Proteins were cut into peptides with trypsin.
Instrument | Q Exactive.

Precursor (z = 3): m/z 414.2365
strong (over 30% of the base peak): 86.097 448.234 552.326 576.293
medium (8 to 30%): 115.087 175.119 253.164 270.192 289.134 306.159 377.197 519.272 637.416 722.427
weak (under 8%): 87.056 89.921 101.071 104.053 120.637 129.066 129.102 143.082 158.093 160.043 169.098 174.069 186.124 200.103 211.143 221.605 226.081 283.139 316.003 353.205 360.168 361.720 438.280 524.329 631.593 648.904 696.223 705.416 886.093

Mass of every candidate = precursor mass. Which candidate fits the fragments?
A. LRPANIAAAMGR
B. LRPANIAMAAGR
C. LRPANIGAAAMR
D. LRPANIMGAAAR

Candidate C, LRPANIGAAAMR. How many b and y ions match? 5 for A, 5 for B, 11 for C and 5 for D.

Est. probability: 99%
What each peak is: 86.097 (imm. L/I), 552.326 (b5), 576.293 (y6), 448.234 (y4), 377.197 (y3), 519.272 (y5), 175.119 (y1), 253.164 (b2-NH3), 270.192 (b2), 722.427 (b7), 306.159 (y2), 289.134 (y2-NH3), 115.087 (AA-CO internal), 524.329 (a5), 101.071 (GA-CO internal), 129.066 (GA internal), 283.139 (PAN internal), 104.053 (imm. M), 143.082 (AA internal), 87.056 (imm. N), 438.280 (b4), 200.103 (GAA internal), 169.098 (PA internal), 361.720 (b7++), 360.168 (y3-NH3), 353.205 (b7-NH3++), 158.093 (y1-NH3)